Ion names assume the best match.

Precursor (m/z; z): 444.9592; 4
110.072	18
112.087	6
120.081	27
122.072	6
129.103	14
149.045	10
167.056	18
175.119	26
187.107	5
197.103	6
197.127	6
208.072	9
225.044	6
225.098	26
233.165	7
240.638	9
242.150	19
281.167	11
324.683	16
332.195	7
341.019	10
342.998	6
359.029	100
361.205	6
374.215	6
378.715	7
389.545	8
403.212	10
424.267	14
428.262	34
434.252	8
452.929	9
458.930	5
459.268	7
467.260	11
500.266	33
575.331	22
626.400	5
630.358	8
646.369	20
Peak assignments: {"175.119": "y1", "403.212": "y3", "500.266": "y4", "225.098": "b2", "240.638": "b4 2+", "467.260": "y8-H3PO4 2+", "281.167": "b5-H2O 2+", "324.683": "b6-H3PO4 2+", "197.103": "a2", "110.072": "immonium H", "112.087": "immonium R-NH3"}
Candidates:
#1 SHVRVS(ph)PPRT(ph)PPMR - very likely, 90%
Modifications: phosphorylation on S6 and phosphorylation on T10
Calculated monoisotopic mass: 1775.8056 Da
Error: +1.2 ppm
Share of listed intensity explained: 29%
Taxon: Neurospora crassa
Precursor neutral mass: 1775.808 Da
Order not shown by the fragments: S1-H2, V3-R4, V5-T10, P12-M13

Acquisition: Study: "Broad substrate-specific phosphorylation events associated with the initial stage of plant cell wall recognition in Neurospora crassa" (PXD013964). This sample is of Neurospora crassa origin. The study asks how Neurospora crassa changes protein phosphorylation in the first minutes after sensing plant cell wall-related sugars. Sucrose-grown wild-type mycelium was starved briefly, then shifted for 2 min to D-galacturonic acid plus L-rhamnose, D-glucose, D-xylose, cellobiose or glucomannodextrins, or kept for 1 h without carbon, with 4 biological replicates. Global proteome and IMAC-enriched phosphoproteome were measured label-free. The sample: strain: FGSC 2489; genotype: wild type; medium: Vogel's salts, pre-grown on 2% sucrose; treatment: D-galacturonic acid + L-rhamnose; dose: 1 mM each; time: 2 minute; extract: IMAC phosphopeptide enrichment. The peptides come from proteins digested with trypsin. The peptides were measured on Q Exactive.